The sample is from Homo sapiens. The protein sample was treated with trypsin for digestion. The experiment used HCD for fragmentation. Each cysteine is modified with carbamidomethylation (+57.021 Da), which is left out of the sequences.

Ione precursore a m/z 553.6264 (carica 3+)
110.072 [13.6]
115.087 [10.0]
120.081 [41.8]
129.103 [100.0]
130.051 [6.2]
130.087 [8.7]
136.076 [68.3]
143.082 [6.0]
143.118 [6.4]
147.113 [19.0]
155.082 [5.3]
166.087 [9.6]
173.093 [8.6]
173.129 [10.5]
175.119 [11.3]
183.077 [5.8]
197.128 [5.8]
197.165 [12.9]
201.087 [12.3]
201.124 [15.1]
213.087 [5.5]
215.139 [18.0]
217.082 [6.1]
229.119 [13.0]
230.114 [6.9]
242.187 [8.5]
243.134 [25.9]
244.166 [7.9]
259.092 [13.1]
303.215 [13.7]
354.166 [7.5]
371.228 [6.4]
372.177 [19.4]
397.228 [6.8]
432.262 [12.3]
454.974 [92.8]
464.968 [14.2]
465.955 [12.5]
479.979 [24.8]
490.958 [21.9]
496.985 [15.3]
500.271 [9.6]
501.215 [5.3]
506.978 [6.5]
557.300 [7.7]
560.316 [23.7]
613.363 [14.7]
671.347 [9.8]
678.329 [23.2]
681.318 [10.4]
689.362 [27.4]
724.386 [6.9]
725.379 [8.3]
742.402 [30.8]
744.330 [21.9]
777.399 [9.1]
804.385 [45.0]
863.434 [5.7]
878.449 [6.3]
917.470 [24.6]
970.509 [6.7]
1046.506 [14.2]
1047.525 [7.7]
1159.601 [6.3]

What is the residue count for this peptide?
It has 13 residues.

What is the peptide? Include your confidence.
KLEELELDEQQ[+0.9840]RK [fairly confident, 85%]; KLEELELDEQ[+0.9840]QRK [doubtful, 15%]
The doubt is over which residue is modified.

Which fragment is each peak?
y(1)-H2O (129.103), y(1)-NH3 (130.087), y(1) (147.113), b(2) (242.187), y(2) (303.215), int LEE-H2O (354.166), b(3) (371.228), int LEE (372.177), y(3) (432.262), b(4) (500.271), y(4) (560.316), b(5) (613.363), y(5)-H2O (671.347), y(5) (689.362), b(6)-H2O (724.386), b(6)-NH3 (725.379), b(6) (742.402), y(6) (804.385), y(7) (917.470), b(8) (970.509), y(8) (1046.506), y(9) (1159.601)

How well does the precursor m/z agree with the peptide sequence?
+3.1 ppm, based on a calculated m/z of 553.6247.

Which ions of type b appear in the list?
b2, b3, b4, b5, b6 and b8.